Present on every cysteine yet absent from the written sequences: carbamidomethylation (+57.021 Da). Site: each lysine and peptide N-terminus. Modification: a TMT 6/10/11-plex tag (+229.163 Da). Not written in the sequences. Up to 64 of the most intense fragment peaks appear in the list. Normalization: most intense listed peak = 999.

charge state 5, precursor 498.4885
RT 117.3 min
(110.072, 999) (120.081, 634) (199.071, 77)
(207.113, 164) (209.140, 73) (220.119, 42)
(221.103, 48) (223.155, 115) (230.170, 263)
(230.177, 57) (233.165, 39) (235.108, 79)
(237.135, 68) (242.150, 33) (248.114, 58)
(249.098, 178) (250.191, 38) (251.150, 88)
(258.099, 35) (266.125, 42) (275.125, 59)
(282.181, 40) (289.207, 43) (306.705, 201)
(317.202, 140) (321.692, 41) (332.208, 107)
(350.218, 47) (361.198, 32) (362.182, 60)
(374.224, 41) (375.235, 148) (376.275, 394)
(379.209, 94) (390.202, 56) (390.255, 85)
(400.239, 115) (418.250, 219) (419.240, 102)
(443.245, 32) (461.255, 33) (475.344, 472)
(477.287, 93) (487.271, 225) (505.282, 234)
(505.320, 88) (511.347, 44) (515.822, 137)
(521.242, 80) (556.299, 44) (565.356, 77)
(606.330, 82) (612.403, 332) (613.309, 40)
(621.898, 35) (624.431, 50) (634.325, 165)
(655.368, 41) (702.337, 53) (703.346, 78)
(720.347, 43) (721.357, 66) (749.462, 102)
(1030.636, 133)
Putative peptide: STSESFIQHIVS[-18.0106]LVHHVK
Certainty: strong
Modifications: dehydration on S12 | Molecular formula: C108[13C]8H184N28[15N]2O30 | Mass error: +2.3 ppm | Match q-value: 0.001 | Protein: Bcl-2-associated transcription factor 1 (BCLAF1, Q9NYF8) | Location: 600-617 | Precursor neutral mass: 2487.406 Da | Stretches of unproven order: F6-H9, S12-V14
Fragment assignments: {"y_1": 376.275, "y_2": 475.344, "y_3": 612.403, "y_3++": 306.705, "y_4": 749.462, "y_4++": 375.235, "y_7": 1030.636, "y_7++": 515.822, "y_8++": 565.356, "y_9++": 621.898, "b_1": 317.202, "b_2": 418.250, "b_3": 505.282, "b_4": 634.325, "b_5": 721.357, "b_2-H2O": 400.239, "b_3-H2O": 487.271, "b_5-H2O": 703.346, "a_1": 289.207, "a_2": 390.255, "a_3": 477.287, "a_4": 606.330, "int. SF-CO": 207.113, "int. VH-CO": 209.140, "int. HI-CO": 223.155, "int. SF": 235.108, "int. VH": 237.135, "int. IQ": 242.150, "int. HI": 251.150, "int. QH": 266.125, "int. HH": 275.125, "int. IVS[-18.0106]": 282.181, "int. HIV": 350.218, "int. IQH": 379.209, "int. HIVS[-18.0106]": 419.240, "imm H": 110.072, "imm F": 120.081, "cleaved tag": 230.170}

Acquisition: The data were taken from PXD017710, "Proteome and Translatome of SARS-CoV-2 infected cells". The sample was prepared from Homo sapiens. The sample: run type: fraction series; material: cells; fraction: 8. Proteins were proteolysed with trypsin. Measured on Q Exactive HF (HCD).